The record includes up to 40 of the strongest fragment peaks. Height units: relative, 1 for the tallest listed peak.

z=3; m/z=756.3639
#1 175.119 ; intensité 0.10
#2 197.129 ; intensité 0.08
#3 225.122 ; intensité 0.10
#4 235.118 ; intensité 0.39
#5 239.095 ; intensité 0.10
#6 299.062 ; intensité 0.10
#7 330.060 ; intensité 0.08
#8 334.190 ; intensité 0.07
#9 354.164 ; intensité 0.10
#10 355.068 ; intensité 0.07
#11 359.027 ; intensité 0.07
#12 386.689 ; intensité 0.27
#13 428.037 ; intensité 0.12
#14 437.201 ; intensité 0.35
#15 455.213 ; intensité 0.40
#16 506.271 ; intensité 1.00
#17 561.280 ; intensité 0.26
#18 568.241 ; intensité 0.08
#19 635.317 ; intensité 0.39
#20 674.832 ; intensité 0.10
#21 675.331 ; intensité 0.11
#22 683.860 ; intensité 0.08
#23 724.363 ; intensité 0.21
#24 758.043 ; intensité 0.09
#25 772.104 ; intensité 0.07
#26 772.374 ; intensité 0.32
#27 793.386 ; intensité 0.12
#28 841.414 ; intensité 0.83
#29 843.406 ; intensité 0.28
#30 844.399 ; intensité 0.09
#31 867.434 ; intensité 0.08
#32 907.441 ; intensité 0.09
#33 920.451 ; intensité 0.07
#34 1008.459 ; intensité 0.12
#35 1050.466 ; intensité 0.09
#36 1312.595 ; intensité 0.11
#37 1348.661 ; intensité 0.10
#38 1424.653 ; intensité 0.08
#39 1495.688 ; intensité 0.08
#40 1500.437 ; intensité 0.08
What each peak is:
175.119,y1
197.129,a2
225.122,b2
235.118,internal-PH
354.164,b3
386.689,y6++
437.201,b4-H2O
455.213,b4
506.271,y4
568.241,b5-H2O
635.317,y5
674.832,y12++
675.331,y12++ 13C
724.363,y13++
772.374,y6
841.414,y15++
843.406,y7
1050.466,b9
1348.661,y12
1424.653,b13
1495.688,b14
Proposed sequence: [Gln->pyro-Glu]-QIETMPHVMFGGLAHEPAYR (0.99)
Mods: cyclisation to pyroglutamate on the N-terminus; Formula: C102H151N27O28S2; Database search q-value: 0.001; Species: Caulobacter vibrioides; Observed mass: 2266.070 Da; Order taken from the database: Q1-I2, P6-H7, F10-L13, P17-Y19

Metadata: Species: Caulobacter vibrioides NA1000. Experimental condition: strain: NA1000; material: cells; genotype: wild type; time: exponential phase; medium: PYE; extract: SCX fraction, IMAC phosphopeptide enrichment. The proteins underwent trypsin digestion. The instrument in this experiment was Q Exactive; ions were fragmented by HCD.